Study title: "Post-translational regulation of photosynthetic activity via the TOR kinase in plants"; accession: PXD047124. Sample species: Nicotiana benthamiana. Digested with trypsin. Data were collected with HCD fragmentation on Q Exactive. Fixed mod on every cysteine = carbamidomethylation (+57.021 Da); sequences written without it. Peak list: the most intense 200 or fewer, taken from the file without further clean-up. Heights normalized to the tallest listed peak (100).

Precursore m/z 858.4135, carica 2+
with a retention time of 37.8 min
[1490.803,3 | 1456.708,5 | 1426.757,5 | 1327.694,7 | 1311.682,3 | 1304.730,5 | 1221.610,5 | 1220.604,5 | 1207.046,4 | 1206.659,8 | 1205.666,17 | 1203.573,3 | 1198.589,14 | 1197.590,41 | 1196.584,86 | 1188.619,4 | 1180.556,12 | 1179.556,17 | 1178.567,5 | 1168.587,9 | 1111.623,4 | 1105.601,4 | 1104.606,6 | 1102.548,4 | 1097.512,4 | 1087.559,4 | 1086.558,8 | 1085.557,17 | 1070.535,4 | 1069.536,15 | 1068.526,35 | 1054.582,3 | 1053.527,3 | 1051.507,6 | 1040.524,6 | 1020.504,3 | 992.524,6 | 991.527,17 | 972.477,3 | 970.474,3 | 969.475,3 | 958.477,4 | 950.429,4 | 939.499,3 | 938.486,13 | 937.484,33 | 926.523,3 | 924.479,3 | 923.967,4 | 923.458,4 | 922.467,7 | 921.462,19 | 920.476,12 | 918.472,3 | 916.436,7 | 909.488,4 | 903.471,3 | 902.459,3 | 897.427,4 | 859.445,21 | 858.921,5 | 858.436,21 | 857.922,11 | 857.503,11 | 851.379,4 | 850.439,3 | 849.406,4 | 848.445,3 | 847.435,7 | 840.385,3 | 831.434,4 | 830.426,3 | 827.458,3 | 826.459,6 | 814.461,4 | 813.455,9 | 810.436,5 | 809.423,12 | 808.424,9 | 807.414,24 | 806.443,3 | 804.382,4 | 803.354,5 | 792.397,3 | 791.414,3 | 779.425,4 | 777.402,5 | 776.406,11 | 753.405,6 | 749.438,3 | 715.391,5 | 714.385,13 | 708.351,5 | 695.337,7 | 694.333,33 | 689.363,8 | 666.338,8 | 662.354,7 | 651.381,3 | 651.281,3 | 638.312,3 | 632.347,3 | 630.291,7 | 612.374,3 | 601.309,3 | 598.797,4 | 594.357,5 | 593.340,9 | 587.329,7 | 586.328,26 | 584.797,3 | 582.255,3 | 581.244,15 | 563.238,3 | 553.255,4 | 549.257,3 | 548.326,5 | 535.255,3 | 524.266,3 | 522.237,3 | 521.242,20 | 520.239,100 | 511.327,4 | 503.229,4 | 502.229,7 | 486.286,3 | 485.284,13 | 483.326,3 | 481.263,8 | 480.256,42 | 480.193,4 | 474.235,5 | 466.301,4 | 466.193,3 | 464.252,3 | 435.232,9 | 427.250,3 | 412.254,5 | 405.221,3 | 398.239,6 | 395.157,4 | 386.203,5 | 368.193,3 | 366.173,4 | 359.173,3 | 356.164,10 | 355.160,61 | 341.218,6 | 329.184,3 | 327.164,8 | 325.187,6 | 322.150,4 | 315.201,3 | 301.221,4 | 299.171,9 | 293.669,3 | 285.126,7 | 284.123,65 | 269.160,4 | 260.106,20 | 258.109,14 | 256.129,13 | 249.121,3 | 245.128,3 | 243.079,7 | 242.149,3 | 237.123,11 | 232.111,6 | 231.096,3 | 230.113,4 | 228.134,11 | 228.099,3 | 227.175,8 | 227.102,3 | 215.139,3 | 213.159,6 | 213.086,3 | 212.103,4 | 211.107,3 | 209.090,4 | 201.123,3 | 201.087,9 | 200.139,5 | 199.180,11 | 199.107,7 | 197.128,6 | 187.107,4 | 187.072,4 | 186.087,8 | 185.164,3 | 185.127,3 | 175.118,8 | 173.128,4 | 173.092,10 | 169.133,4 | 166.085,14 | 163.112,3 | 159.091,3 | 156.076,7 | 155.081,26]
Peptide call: VCPSHILNFQPGEAF
ID confidence: high, 99%
Calculated monoisotopic mass: 1714.8137 Da; Bonds covered: 9 of 14; Cleavage: one end was not made by the enzyme; Order taken from the database: V1-C2, P3-H5, P11-E13
Marked peaks: 166.085 is y1; 232.111 is a2; 237.123 is y2; 258.109 is int. GEA; 260.106 is b2; 284.123 is int. PGE; 285.126 is int. PGE 13C; 322.150 is int. PSH; 341.218 is int. ILN; 355.160 is int. PGEA; 356.164 is int. PGEA 13C; 435.232 is int. PSHI; 502.229 is y5-H2O; 503.229 is y5-H2O 13C; 520.239 is y5; 521.242 is y5 13C; 553.255 is a5; 563.238 is b5-H2O; 581.244 is b5; 598.797 is b10^2; 630.291 is y6-H2O; 638.312 is b11-H2O^2; 666.338 is a6; 694.333 is b6; 695.337 is b6 13C; 779.425 is a7; 807.414 is b7; 808.424 is b7 13C; 849.406 is precursor-H2O^2; 921.462 is b8; 922.467 is b8 13C; 1051.507 is b9-NH3; 1068.526 is b9; 1069.536 is b9 13C; 1070.535 is b9 13C2; 1168.587 is a10; 1178.567 is b10-H2O; 1179.556 is b10-NH3; 1180.556 is b10-NH3 13C; 1196.584 is b10; 1197.590 is b10 13C; 1198.589 is b10 13C2; 1456.708 is y13